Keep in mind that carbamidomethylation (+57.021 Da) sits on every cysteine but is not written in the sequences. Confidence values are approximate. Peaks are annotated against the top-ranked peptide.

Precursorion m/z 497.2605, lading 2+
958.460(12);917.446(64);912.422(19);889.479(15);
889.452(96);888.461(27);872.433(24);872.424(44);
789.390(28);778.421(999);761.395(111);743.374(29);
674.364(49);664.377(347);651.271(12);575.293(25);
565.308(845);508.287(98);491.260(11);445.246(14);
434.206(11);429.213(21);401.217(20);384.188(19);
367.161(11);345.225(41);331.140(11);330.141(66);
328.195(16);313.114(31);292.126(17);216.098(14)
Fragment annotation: 345.225 y3 +AVR, 508.287 y4 +Y, 565.308 y5 +G, 664.377 y6 +V, 778.421 y7 +N, 216.098 b2 +SQ, 330.141 b3 +N, 429.213 b4 +V, 328.195 y3-NH3, 491.260 y4-NH3, 761.395 y7-NH3, 889.452 y8-NH3, 313.114 b3-NH3, 401.217 a4, 434.206 NVGY internal
Candidates:
* SQNVGYAVR - 0.99
PTMs: none
Molecular formula: C42H68N14O14
Calculated mass: 992.5039 Da
Precursor mass error: +2.5 ppm
Explained intensity: 87%
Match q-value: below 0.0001
Observed mass: 992.506 Da
Residues whose order the peaks leave open: S1-Q2, A7-R9

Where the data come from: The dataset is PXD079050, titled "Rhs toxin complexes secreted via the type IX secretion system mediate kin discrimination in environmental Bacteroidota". Origin (species): Chryseobacterium nematophagum. The peptides result from digestion with trypsin. For these measurements the instrument was timsTOF HT.